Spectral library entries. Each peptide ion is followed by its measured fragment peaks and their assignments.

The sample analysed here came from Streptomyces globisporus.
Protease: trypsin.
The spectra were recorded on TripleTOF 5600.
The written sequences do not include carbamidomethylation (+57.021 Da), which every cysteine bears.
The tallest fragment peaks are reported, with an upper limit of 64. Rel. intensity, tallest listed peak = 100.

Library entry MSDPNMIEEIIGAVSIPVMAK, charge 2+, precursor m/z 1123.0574
70.064 (11) <imm(P)> | 104.054 (18) <imm(M)> | 110.075 (9) | 129.102 (26) <y1-18> | 167.080 (10) | 169.132 (17) | 171.185 (13) | 197.123 (14) |
197.134 (27) | 212.104 (69) | 218.156 (14) | 229.132 (17) | 315.167 (13) <internal GAVS> | 327.139 (10) | 328.169 (11) <internal PVM> | 334.111 (11) <b3> |
343.140 (37) | 343.158 (16) | 349.183 (15) | 349.195 (31) <y3> | 371.212 (9) | 399.198 (9) | 411.213 (12) | 428.231 (11) |
456.212 (9) | 456.223 (11) | 456.239 (11) | 485.269 (10) | 545.195 (13) | 545.206 (10) <b5> | 545.288 (36) | 545.298 (63) |
545.315 (100) <y5> | 545.328 (51) | 545.341 (14) | 545.351 (11) | 653.248 (13) | 658.293 (16) | 676.227 (11) | 676.241 (20) <b6> |
714.292 (11) | 743.332 (18) | 743.361 (13) | 745.416 (10) | 745.432 (13) <y7> | 789.303 (11) | 827.387 (9) | 915.527 (10) <y9> |
940.467 (10) | 972.517 (9) | 972.527 (19) | 972.543 (18) | 972.556 (23) <y10> | 972.569 (13) | 972.592 (9) | 1085.616 (16) |
1085.630 (14) | 1085.644 (9) <y11> | 1456.764 (10) | 1456.775 (16) | 1456.802 (9) | 1456.812 (13) <y14> | 1456.846 (9) | 2541.146 (9)
Assignment confidence: 99%

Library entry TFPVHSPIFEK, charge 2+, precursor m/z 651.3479
70.066 (6) <imm(P)> | 84.083 (9) | 86.097 (5) <imm(L/I)> | 102.056 (4) <imm(E)> | 110.074 (21) <imm(H)> | 120.083 (19) <imm(F)> | 130.084 (9) <y1-17> | 147.113 (14) <y1> |
169.137 (21) | 197.125 (5) | 197.137 (6) | 201.122 (22) | 211.145 (4) <internal PI> | 221.129 (89) <a2> | 225.095 (9) | 229.114 (4) |
229.124 (6) | 249.121 (19) <b2> | 257.199 (14) | 258.152 (4) | 276.151 (5) <y2> | 276.162 (8) | 334.179 (5) | 334.190 (5) <internal PVH> |
346.183 (4) <b3> | 351.214 (4) | 352.157 (8) | 352.172 (5) | 353.195 (5) | 420.236 (6) | 423.227 (16) <y3> | 429.232 (32) <y7^2> |
483.757 (7) | 518.283 (17) <y9-18^2> | 527.291 (100) <y9^2> | 527.310 (31) | 536.308 (5) <y4> | 564.295 (5) <b5-18> | 574.284 (4) | 582.305 (4) <b5> |
631.364 (7) | 633.349 (20) <y5> | 633.374 (33) | 711.342 (6) | 720.392 (36) <y6> | 720.413 (15) | 778.428 (6) | 839.437 (8) <y7-18> |
841.441 (9) | 857.420 (12) | 857.446 (37) <y7> | 857.470 (19) | 873.541 (5) | 907.441 (6) | 907.465 (8) | 956.493 (9) |
956.523 (12) <y8> | 1035.548 (7) <y9-18> | 1035.581 (5) | 1053.565 (57) <y9> | 1073.595 (7) | 1073.629 (5) | 1200.611 (5) | 1283.670 (5)
Assignment confidence: 99%

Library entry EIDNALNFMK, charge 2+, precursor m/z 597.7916
72.082 (18) | 86.098 (74) <imm(L/I)> | 102.056 (26) <a1> | 110.075 (18) | 120.082 (17) <imm(F)> | 130.089 (15) | 147.114 (64) <y1> | 175.122 (29) |
197.123 (33) | 197.128 (46) | 197.136 (81) | 215.138 (100) <a2> | 215.148 (86) | 215.158 (13) | 225.121 (13) | 225.125 (13) <b2-18> |
225.132 (13) | 230.070 (12) | 230.080 (37) | 243.133 (30) <b2> | 257.130 (28) | 257.195 (20) | 257.210 (18) | 278.155 (36) <y2> |
278.166 (23) | 301.110 (15) | 301.120 (23) | 339.243 (14) | 340.154 (15) <b3-18> | 369.167 (16) | 409.170 (13) | 425.205 (29) |
425.219 (21) <y3> | 425.229 (19) | 455.260 (16) | 455.273 (15) | 522.242 (13) <y4-17> | 525.225 (45) <b5-18> | 525.238 (17) | 525.264 (15) |
539.251 (18) | 539.267 (46) <y4> | 539.293 (14) | 593.309 (14) | 601.255 (18) | 652.328 (20) | 652.344 (36) <y5> | 652.358 (55) |
652.386 (26) | 715.347 (14) | 723.356 (21) | 723.392 (42) <y6> | 837.407 (15) | 837.428 (19) <y7> | 899.425 (12) <b8-18> | 935.413 (22) |
935.442 (23) <y8-17> | 952.433 (75) | 952.458 (83) <y8> | 952.488 (51) | 952.526 (12) | 967.452 (14) | 1077.478 (20) | 1077.554 (26)
Assignment confidence: 99%